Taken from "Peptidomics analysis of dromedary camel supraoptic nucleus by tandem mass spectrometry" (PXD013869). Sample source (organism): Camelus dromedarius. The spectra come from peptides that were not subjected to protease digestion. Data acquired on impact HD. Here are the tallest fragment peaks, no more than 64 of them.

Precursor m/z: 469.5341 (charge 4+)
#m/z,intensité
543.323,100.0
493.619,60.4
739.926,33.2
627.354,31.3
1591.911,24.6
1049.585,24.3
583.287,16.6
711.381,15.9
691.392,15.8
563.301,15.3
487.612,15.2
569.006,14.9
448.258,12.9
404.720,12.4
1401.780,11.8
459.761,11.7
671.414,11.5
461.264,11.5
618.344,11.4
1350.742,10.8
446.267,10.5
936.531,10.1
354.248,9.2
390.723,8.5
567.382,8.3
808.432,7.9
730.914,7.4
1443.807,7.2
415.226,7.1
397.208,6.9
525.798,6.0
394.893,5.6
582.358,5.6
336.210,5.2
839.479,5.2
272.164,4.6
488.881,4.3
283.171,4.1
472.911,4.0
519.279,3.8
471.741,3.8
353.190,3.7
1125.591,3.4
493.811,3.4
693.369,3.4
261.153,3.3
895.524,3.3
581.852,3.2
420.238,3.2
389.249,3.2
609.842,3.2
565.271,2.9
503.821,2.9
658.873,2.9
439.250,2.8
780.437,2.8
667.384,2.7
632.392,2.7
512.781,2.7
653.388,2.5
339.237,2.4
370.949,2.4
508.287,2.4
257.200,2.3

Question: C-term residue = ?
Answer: Lysine, K.

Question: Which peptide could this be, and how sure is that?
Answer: AVLLPKKTESHKPGKNK
Confidence in the match: confident

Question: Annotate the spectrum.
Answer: y(5) (543.323); y(13)(3+) (493.619); y(13)(2+) (739.926); y(11)(2+) (627.354); y(14) (1591.911); y(12)(2+) (691.392); y(10)(2+) (563.301); y(15)(3+) (569.006); y(8)(2+) (448.258); y(6) (671.414); y(12)(3+) (461.264); y(11)-H2O(2+) (618.344); y(4) (446.267); int(PKK) (354.248); y(13)-H2O(2+) (730.914); y(6)(2+) (336.210); y(5)(2+) (272.164); int(SHK) (353.190); y(10) (1125.591); y(2) (261.153); y(8) (895.524); y(3) (389.249); y(8)-H2O(2+) (439.250); y(9)(2+) (512.781); int(LPK) (339.237)

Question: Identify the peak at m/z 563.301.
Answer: It is y(10)(2+) at m/z 563.301: the last 10 residues (TESHKPGKNK), charge 2+.

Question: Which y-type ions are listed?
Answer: y2, y3, y4, y5, y6, y8, y9, y10, y11, y12, y13, y14 and y15.